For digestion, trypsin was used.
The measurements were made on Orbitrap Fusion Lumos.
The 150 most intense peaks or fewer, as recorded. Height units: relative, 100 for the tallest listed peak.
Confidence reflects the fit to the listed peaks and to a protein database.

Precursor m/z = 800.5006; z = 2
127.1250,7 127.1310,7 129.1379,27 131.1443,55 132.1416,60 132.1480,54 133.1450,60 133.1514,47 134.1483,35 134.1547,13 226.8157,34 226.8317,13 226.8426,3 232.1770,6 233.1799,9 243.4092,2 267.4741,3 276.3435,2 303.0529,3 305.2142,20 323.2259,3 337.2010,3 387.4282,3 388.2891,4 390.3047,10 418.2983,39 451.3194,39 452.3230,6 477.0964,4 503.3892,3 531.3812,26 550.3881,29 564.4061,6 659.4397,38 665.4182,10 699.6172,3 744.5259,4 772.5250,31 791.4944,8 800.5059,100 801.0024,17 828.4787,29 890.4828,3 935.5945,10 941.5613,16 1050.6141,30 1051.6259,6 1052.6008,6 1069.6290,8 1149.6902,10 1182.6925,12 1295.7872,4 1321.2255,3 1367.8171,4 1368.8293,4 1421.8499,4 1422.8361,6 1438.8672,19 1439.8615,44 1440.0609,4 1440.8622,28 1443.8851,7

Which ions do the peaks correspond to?
y1 451.3194, y2 550.3881, y3 665.4182, y4 828.4787, y5 941.5613, y6 1069.6290, b1 418.2983, b2 531.3812, b3 659.4397, b4 772.5250, b5 935.5945, b6 1050.6141, b7 1149.6902, y6-NH3 1052.6008, a1 390.3047, a2 503.3892, a4 744.5259, prec-H2O 2+ 791.4944, prec 2+ 800.5059, whole tag 305.2142, reporter 127.1250, reporter 127.1310, reporter 129.1379, reporter 131.1443, reporter 132.1416, reporter 132.1480, reporter 133.1450, reporter 133.1514, reporter 134.1483, reporter 134.1547, y1 isotope 452.3230, prec 2+ isotope 801.0024, b6 isotope 1051.6259

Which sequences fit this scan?
1. (tmtpro)-LLQIYDVK(tmtpro) [99%]

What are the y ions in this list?
y1, y2, y3, y4, y5 and y6.